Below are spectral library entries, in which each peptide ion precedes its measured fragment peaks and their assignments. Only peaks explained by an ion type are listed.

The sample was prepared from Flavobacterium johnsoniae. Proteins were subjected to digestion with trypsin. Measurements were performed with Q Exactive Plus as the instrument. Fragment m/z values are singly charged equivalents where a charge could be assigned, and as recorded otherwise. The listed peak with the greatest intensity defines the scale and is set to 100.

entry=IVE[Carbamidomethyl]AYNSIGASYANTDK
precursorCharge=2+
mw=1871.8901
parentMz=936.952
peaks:
136.075	7% = imm(Y)
147.112	5% = y1+
159.077	39% = AS internal
185.165	16% = a2+
213.160	12% = b2+
230.114	11% = E[Carbamidomethyl]A-CO internal
240.098	5% = E[Carbamidomethyl]A-H2O internal
258.108	12% = E[Carbamidomethyl]A internal
262.141	4% = y2+
286.140	12% = VE[Carbamidomethyl] internal
357.177	9% = VE[Carbamidomethyl]A internal
381.217	4% = b3-H2O+
399.223	46% = b3+
421.173	4% = E[Carbamidomethyl]AY internal
460.201	4% = y4-NH3+
470.261	14% = b4+
530.263	4% = y5-H2O+
548.267	11% = y5+
711.332	12% = y6+
798.367	18% = y7+
869.393	14% = y8+
926.421	100% = y9+
1039.505	24% = y10+
1126.526	18% = y11+
1240.584	22% = y12+
1403.646	22% = y13+
1474.677	37% = y14+
1660.764	11% = y15+
$$$$
Confidence: very likely, 85%

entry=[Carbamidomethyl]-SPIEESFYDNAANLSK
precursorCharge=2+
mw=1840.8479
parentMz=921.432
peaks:
129.102	22% = y1-H2O+
130.087	5% = y1-NH3+
136.076	20% = imm(Y)
147.113	5% = y1+
207.113	8% = SF-CO internal
214.119	15% = a2+
216.135	6% = y2-H2O+
224.102	11% = b2-H2O+
234.145	30% = y2+
235.108	17% = SF internal
242.113	43% = b2+
327.201	9% = a3+
340.188	8% = PIE internal
347.226	8% = y3+
461.270	25% = y4+
469.226	10% = PIEE internal
484.242	38% = b4+
532.312	18% = y5+
603.345	9% = y6+
613.284	40% = b5+
682.305	24% = b6-H2O+
700.326	10% = b6+
717.391	16% = y7+
829.376	17% = b7-H2O+
832.412	42% = y8+
849.405	7% = y15++
978.438	7% = y9-NH3+
995.481	86% = y9+
1125.508	7% = y10-NH3+
1142.547	50% = y10+
1229.581	100% = y11+
1340.606	11% = y12-H2O+
1358.627	61% = y12+
1487.656	73% = y13+
1600.739	23% = y14+
$$$$
Confidence: very likely, 85%